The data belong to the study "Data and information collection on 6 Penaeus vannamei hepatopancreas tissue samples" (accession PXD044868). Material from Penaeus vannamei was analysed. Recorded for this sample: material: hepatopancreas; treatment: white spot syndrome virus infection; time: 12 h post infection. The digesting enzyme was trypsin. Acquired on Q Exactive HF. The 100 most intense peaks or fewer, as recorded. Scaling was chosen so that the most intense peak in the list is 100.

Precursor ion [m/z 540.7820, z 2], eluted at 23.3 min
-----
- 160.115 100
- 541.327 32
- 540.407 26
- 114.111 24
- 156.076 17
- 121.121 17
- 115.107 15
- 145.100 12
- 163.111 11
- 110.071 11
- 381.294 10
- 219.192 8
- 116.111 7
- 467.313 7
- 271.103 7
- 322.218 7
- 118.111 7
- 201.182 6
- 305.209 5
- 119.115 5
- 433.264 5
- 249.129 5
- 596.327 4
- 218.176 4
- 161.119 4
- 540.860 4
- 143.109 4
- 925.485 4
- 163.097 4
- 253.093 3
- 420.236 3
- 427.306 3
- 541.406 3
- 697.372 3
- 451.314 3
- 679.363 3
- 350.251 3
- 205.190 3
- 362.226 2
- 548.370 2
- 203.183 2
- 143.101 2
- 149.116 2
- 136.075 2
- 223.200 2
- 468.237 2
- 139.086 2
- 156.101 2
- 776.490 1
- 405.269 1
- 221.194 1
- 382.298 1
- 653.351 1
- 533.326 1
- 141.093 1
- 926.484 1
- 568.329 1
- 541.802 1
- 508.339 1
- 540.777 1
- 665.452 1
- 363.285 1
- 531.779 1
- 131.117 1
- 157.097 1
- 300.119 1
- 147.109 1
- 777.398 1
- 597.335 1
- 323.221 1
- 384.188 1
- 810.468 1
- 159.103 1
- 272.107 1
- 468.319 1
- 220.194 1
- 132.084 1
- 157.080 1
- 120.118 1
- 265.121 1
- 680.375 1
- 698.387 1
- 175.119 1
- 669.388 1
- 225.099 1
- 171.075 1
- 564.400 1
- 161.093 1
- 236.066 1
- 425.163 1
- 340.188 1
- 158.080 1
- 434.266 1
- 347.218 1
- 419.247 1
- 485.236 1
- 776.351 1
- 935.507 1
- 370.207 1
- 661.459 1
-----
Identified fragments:
156.076	y1 +H
271.103	y2 +D
384.188	y3 +I
485.236	y4 +T
362.226	b1 +[+304.2054]-G
433.264	b2 +A
596.327	b3 +Y
697.372	b4 +T
810.468	b5 +I
925.485	b6 +D
253.093	y2-H2O
679.363	b4-H2O
405.269	a2
568.329	a3
531.779	prec-H2O^2
540.777	prec^2
110.071	immonium H
136.075	immonium Y
305.209	cleaved tag
114.111	reporter
115.107	reporter
116.111	reporter
118.111	reporter
119.115	reporter
120.118	reporter
121.121	reporter
157.080	y1+i
272.107	y2+i
434.266	b2+i
597.335	b3+i
926.484	b6+i
Interpretation: [+304.2054]-GAYTIDH, near certain, 98%
Modifications: an iTRAQ 8-plex tag on the N-terminus | Calculated monoisotopic mass: 1079.5554 Da | Mass error: -5.5 ppm | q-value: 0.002 | Stretches of unproven order: none